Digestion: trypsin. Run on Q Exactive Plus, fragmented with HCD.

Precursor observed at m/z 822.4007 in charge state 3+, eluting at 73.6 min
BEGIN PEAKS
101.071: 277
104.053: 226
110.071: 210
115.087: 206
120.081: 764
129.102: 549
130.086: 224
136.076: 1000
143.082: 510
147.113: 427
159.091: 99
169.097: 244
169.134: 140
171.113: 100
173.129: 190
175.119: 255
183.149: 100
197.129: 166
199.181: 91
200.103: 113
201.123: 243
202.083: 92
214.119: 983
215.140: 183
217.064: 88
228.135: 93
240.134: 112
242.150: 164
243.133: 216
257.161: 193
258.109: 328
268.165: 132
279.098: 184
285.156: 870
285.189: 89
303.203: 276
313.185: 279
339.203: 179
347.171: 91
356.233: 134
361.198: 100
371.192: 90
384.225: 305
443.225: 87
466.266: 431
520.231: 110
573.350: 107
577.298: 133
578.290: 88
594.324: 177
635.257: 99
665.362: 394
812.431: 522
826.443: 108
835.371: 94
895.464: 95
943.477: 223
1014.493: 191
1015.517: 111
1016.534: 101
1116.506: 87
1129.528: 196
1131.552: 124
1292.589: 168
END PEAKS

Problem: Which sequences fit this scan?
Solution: AAAAVGQSGLM(ox)SLYDAMFAQYGVK (99%)

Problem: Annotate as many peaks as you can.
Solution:
- Q immonium, 101.071
- M immonium, 104.053
- a_2, 115.087
- F immonium, 120.081
- y_1-H2O, 129.102
- y_1-NH3, 130.086
- Y immonium, 136.076
- b_2, 143.082
- y_1, 147.113
- int(AV), 171.113
- int(SL-CO), 173.129
- int(AQ), 200.103
- int(SL), 201.123
- b_3, 214.119
- int(AVG), 228.135
- int(AAV), 242.150
- a_4, 257.161
- int(YD), 279.098
- b_4, 285.156
- y_3, 303.203
- int(AAAV), 313.185
- int(FAQ), 347.171
- b_5, 384.225
- y_4, 466.266
- y_5-NH3, 577.298
- y_5, 594.324
- y_6, 665.362
- y_7, 812.431
- b_10, 826.443
- y_8, 943.477
- y_10, 1129.528
- y_11, 1292.589